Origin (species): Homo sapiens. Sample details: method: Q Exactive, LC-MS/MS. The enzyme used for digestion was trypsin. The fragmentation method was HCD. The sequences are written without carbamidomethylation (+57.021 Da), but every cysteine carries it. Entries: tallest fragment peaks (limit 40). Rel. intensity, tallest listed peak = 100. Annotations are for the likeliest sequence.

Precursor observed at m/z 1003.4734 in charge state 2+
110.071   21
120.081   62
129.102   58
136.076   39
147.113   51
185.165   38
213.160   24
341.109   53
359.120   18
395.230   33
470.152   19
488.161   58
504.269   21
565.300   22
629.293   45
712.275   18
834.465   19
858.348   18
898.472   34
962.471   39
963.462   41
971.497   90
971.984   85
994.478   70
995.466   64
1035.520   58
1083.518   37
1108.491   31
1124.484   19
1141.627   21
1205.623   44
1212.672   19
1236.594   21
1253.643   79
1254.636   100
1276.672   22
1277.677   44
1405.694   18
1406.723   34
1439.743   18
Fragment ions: y1 (147.113), y3 (395.230), y5 (629.293), y8 (898.472), y9 (1035.520), y12 (1276.672), b3 (359.120), b4 (488.161), b8 (858.348), b10 (1108.491), y1-H2O (129.102), y5-CH4SO (565.300), y12-CH4SO (1212.672), b3-H2O (341.109), b4-H2O (470.152), b6-H2O (712.275), prec-H2O^2 (994.478), int. LV-CO (185.165), int. LV (213.160), immonium H (110.071), immonium F (120.081)
First choice: ENDEIEAGIHGLVSM[Oxidation]TFK
Confidence: strong
Next best: none close
Modified residues: oxidation on M15
Elemental formula: C86H136N22O31S
Matched intensity: 48%
Protein: Oxaloacetate tautomerase FAHD1, mitochondrial (FAHD1, Q6P587)
Location: 198-215
Neutral mass: 2004.932 Da
Order not fixed by the main ion series: E1-D3, I5-E6, A7-G8, G11-V13, S14-M15, T16-F17